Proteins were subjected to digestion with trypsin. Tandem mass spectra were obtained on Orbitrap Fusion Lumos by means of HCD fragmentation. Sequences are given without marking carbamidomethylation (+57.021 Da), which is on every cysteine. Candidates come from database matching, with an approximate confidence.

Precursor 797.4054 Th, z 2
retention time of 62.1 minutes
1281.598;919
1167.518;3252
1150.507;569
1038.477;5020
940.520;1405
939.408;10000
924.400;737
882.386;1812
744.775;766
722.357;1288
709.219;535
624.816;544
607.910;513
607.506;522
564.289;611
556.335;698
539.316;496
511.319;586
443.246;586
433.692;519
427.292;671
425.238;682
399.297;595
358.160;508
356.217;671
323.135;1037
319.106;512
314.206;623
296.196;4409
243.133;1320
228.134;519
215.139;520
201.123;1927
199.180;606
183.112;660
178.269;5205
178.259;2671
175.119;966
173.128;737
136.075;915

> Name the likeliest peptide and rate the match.
LSLLEVGCGTGANFR (near certain, 99%)

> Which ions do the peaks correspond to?
939.408 [y9]; 1038.477 [y10]; 296.196 [b3-H2O]; 1167.518 [y11]; 201.123 [b2]; 882.386 [y8]; 243.133 [int(LE)]; 722.357 [y7]; 175.119 [y1]; 173.128 [a2]; 556.335 [b5]; 356.217 [int(LLE)]; 427.292 [b4]; 183.112 [b2-H2O]; 314.206 [b3]; 564.289 [y5]; 399.297 [a4]; 443.246 [int(SLLE)]; 215.139 [int(LE-CO)]; 319.106 [int(CGT)]

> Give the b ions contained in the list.
b2, b3, b4 and b5.

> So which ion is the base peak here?
The ion y9 gives the peak at m/z 939.408; it corresponds to the last 9 residues (GCGTGANFR), charge 1+.

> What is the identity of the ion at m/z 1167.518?
That's y11 at m/z 1167.518, in other words the last 11 residues (EVGCGTGANFR), charge 1+.